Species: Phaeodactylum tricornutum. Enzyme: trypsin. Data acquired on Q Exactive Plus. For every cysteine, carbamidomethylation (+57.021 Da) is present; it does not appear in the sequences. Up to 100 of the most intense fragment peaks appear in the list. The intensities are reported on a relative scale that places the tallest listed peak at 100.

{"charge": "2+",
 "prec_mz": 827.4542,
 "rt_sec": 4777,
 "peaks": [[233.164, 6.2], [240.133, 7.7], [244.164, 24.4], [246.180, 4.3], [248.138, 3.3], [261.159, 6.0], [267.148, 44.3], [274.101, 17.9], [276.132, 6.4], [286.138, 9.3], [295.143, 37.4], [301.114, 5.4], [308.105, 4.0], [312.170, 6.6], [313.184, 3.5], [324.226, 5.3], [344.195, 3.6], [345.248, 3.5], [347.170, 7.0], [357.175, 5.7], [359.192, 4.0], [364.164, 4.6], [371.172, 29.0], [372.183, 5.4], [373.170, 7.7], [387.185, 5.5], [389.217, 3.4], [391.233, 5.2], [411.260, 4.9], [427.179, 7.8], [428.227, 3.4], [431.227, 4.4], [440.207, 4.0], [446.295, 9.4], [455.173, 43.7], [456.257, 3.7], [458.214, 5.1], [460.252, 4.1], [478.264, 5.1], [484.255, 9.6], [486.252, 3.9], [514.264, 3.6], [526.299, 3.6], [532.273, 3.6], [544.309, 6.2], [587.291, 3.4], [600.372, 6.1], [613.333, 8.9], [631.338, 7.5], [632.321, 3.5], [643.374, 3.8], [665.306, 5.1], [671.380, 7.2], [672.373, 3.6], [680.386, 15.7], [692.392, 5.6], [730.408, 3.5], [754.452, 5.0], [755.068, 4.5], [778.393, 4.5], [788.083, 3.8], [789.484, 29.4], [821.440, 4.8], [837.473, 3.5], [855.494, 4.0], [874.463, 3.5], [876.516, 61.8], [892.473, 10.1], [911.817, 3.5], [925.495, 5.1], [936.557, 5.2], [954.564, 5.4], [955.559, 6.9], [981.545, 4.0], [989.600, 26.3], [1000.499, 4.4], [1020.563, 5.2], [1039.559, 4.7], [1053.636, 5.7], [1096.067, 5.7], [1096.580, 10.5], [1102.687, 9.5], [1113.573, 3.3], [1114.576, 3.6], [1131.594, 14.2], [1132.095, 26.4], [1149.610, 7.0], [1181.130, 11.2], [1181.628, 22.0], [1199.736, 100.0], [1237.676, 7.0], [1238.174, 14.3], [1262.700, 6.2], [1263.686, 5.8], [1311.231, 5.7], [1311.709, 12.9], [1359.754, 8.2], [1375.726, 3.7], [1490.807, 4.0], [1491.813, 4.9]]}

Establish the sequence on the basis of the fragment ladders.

A neutral mass of 1652.894 Da follows from the precursor at m/z 827.4542 with charge 2+.

y ions in order from the C-terminus, measured from water plus a proton (19.018):
y2 246.180: +227.162 = perhaps K + V (order unknown)
y3 345.248: +99.068 = V
y4 446.295: +101.047 = T
y 789.484: +343.189 = a gap (residues unknown)
y 876.516: +87.032 = S
y 989.600: +113.084 = L/I
y 1102.687: +113.087 = L/I
y 1199.736: +97.049 = P
y 1359.754: +160.018 = C(+57.02)
How far from the last y ion to MH+? 294.15 = a gap consistent with F + F

Series: b; read from: N-terminus; start: a proton (1.007):
b2 295.143: +294.136 = a gap consistent with F + F
b3 455.173: +160.030 = C(+57.02)
b5 665.306: +210.133 = perhaps L/I + P (order unknown)
b6 778.393: +113.087 = L/I

From these steps alone: {294.136}CPLLS{343.189}TV{227.162}. L stands for leucine or isoleucine, which have the same mass.

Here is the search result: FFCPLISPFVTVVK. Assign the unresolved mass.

294.136 = FF (calculated 294.137)
343.189 = PFV (calculated 343.190)
227.162 = VK (calculated 227.163)
The peptide's calculated mass is 1652.900 Da.

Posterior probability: 99%
Peak labels: y2 = 246.180 | y3 = 345.248 | y4 = 446.295 | y7 = 789.484 | y8 = 876.516 | y9 = 989.600 | y10 = 1102.687 | y11 = 1199.736 | y11 2+ = 600.372 | y12 = 1359.754 | y12 2+ = 680.386 | b2 = 295.143 | b3 = 455.173 | b5 = 665.306 | b6 = 778.393 | y12-H2O 2+ = 671.380 | a2 = 267.148 | a3 = 427.179 | internal FC = 308.105 | internal PLI = 324.226 | internal PFV = 344.195 | internal CPL = 371.172 | internal PLIS = 411.260 | internal SPFV = 431.227 | internal CPLI = 484.255 | internal PFVTV = 544.309